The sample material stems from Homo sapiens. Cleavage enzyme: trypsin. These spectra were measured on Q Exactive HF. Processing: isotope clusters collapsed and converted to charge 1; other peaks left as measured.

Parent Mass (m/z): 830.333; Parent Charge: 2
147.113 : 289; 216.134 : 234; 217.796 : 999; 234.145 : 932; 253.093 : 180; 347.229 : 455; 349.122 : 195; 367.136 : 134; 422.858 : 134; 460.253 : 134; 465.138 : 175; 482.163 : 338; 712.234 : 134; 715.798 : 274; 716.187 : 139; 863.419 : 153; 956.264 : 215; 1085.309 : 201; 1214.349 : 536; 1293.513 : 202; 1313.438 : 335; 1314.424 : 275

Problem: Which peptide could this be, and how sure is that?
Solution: NDHDDDEDEEVISK (0.99)

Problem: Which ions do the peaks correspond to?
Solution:
- y1+, 147.113
- y2-H2O+, 216.134
- y2+, 234.145
- internal DH, 253.093
- y3+, 347.229
- b3-H2O+, 349.122
- b3+, 367.136
- b4-NH3+, 465.138
- b4+, 482.163
- y12++, 715.798
- b11+, 1313.438

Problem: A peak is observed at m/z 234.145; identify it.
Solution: The peak at m/z 234.145 is assigned to y2+, which represents the last 2 residues (SK), charge 1+.

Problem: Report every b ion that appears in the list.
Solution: b3, b4 and b11.

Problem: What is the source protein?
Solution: General transcription factor 3C polypeptide 1 (GTF3C1, Q12789), residues 342 to 355.